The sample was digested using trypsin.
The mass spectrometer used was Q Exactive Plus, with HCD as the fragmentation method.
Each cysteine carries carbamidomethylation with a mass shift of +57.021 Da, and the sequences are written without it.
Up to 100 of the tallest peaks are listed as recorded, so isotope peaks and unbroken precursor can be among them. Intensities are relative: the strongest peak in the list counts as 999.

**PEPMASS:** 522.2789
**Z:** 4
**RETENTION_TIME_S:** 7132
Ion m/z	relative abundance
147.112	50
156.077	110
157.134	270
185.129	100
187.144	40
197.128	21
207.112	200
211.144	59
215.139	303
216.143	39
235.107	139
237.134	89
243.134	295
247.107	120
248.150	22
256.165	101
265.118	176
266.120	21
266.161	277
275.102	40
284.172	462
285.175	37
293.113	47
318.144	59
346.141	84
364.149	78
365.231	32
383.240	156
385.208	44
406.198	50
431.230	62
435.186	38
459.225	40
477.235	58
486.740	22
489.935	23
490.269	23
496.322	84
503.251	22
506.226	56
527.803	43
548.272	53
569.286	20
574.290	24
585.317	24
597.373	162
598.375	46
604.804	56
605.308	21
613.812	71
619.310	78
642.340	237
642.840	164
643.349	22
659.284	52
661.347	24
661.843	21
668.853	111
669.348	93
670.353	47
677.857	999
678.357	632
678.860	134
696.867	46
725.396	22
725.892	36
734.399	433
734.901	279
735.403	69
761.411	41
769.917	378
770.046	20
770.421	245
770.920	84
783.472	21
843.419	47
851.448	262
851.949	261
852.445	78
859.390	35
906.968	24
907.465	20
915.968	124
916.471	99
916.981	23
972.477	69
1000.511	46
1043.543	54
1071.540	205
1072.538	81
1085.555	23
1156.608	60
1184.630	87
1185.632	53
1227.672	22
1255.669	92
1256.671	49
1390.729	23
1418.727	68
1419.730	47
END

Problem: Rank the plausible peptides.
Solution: AAIEYAIANDRDSVTLVHK
Probability correct: 99%

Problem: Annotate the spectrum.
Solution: 147.112 y1, 157.134 int. AI-CO, 185.129 int. AI, 187.144 int. TL-CO, 197.128 int. TL-H2O, 207.112 int. YA-CO, 215.139 int. TL, 216.143 int. TL isotope, 235.107 int. YA, 237.134 int. VH, 243.134 int. IE, 256.165 b3, 265.118 int. EY-CO, 266.120 int. EY-CO isotope, 266.161 y2-H2O, 275.102 int. EY-H2O, 284.172 y2, 285.175 y2 isotope, 293.113 int. EY, 346.141 int. EYA-H2O, 364.149 int. EYA, 365.231 y3-H2O, 383.240 y3, 385.208 b4, 406.198 int. IEY, 477.235 int. AIEY, 489.935 y13 3+, 490.269 y13 3+ isotope, 496.322 y4, 527.803 y9 2+, 548.272 b5, 585.317 y10 2+, 597.373 y5, 598.375 y5 isotope, 619.310 b6, 642.340 y11 2+, 642.840 y11 2+ isotope, 668.853 y12-H2O 2+, 669.348 y12-H2O 2+ isotope, 677.857 y12 2+, 678.357 y12 2+ isotope, 678.860 y12 2+ 2nd isotope, 725.396 y13-H2O 2+, 725.892 y13-NH3 2+, 734.399 y13 2+, 734.901 y13 2+ isotope, 735.403 y13 2+ 2nd isotope, 761.411 y14-NH3 2+, 769.917 y14 2+, 770.421 y14 2+ isotope, 770.920 y14 2+ 2nd isotope, 783.472 y7, 843.419 b16-H2O 2+, 851.448 y15 2+, 851.949 y15 2+ isotope, 852.445 y15 2+ 2nd isotope, 906.968 y16-H2O 2+, 907.465 y16-H2O 2+ isotope, 915.968 y16 2+, 916.471 y16 2+ isotope, 916.981 y16 2+ 2nd isotope, 1043.543 precursor 2+

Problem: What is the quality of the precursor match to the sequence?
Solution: +0.5 ppm, based on a calculated m/z of 522.2786.

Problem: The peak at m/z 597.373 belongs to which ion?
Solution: m/z 597.373 represents y5, namely the last 5 residues (TLVHK), charge 1+.